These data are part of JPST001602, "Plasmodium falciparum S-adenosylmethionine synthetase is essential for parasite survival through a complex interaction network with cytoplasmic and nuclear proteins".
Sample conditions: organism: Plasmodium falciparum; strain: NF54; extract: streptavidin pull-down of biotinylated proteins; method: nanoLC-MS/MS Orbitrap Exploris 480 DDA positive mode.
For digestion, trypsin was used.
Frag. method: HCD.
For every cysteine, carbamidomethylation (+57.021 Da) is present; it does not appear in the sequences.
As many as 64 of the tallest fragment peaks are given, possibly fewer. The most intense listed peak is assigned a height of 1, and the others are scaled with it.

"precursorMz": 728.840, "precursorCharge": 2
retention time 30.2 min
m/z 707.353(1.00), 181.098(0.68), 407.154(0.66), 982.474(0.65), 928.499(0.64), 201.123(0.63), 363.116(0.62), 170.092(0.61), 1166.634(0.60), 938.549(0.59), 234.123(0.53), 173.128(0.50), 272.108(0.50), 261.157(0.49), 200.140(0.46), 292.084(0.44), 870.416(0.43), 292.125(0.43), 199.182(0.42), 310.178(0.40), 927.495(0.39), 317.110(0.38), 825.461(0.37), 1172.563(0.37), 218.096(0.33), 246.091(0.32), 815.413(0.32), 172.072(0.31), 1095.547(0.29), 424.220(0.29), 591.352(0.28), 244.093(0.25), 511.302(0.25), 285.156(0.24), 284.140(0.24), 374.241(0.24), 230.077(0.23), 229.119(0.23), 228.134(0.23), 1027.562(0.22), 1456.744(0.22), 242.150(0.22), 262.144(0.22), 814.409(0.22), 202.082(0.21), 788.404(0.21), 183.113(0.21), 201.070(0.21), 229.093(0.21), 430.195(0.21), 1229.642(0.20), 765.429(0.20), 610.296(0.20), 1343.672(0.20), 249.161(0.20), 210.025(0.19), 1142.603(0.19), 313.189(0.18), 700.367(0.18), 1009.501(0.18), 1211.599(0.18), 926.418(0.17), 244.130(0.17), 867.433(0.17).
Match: NMNNLYPWYNK, probability 99%
Bonds covered: 6 of 10
Order not shown by the fragments: N1-M2, N3-L5, N10-K11
Interpreted peaks: 707.353: y5, 261.157: y2, 870.416: y6, 218.096: a2, 246.091: b2, 424.220: y3, 610.296: y4, 244.130: y2-NH3